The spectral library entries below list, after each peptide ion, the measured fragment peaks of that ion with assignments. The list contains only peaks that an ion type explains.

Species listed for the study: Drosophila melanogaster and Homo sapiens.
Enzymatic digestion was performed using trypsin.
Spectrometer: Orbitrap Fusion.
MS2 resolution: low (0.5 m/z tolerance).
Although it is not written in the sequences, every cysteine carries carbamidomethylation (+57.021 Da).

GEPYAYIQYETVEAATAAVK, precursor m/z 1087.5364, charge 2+
BEGIN PEAKS
	1380.7/325 y13
	1252.6/546 y12
	994.5/999 y18++
	960.4/422 y10
	794.3/601 b7
	682.1/288 b6 isotope
	681.1/748 b6
	631.3/476 y7
	518.1/557 b5
	489.3/863 y5
	317.2/390 y3
	284.0/378 b3
	159.0/498 a2
	147.0/503 y1
	136.1/732 immonium Y
	129.1/344 y1-H2O
END PEAKS
Reliability: confident, 99%

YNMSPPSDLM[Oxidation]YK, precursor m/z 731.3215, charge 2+
BEGIN PEAKS
	1185.5/42 y10 isotope
	1184.4/101 y10
	1054.3/121 y9 isotope
	1053.3/264 y9
	967.3/381 y8 isotope
	966.3/978 y8
	870.3/90 y7 isotope
	869.3/202 y7
	772.2/51 y6
	575.2/39 b5-H2O
	570.2/102 y4
	496.1/111 b4
	483.8/621 y8++
	479.1/116 b4-NH3
	478.1/113 b4-H2O
	468.2/50 a4
	457.3/60 y3
	409.1/186 b3
	392.1/51 b3-NH3
	391.1/43 b3-H2O
	310.1/49 y2
	278.1/999 b2
	261.1/201 b2-NH3
	250.1/70 a2
	147.1/81 y1
END PEAKS
Reliability: confident, 99%

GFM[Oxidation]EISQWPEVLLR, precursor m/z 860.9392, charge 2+
BEGIN PEAKS
	1370.7/45 y11 isotope
	1369.6/45 y11
	1240.6/90 y10
	1128.5/732 y9 isotope
	1127.5/824 y9
	1111.5/49 y9-NH3 isotope
	1110.5/73 y9-NH3
	1109.5/29 y9-H2O
	1041.5/163 y8 isotope
	1040.5/215 y8
	1024.5/34 y8-NH3 isotope
	1023.5/58 y8-NH3
	995.3/41 b8
	978.3/31 b8-NH3
	913.4/321 y7 isotope
	912.5/545 y7
	791.2/35 b7-H2O
	727.3/479 y6 isotope
	726.4/999 y6
	681.2/42 b6
	663.2/31 b6-H2O
	629.3/43 y5
	595.1/46 b5 isotope
	594.2/100 b5
	576.2/48 b5-H2O
	566.1/132 a5
	501.3/40 y4 isotope
	500.3/119 y4
	482.1/104 b4 isotope
	481.1/391 b4
	463.2/49 b4-H2O
	453.1/57 a4
	402.2/69 y3 isotope
	401.3/206 y3
	353.1/53 b3 isotope
	352.1/244 b3
	334.1/33 b3-H2O
	288.2/147 y2
	205.2/73 b2
	177.1/59 a2
	175.2/147 y1
	120.2/86 immonium F
END PEAKS
Reliability: confident, 99%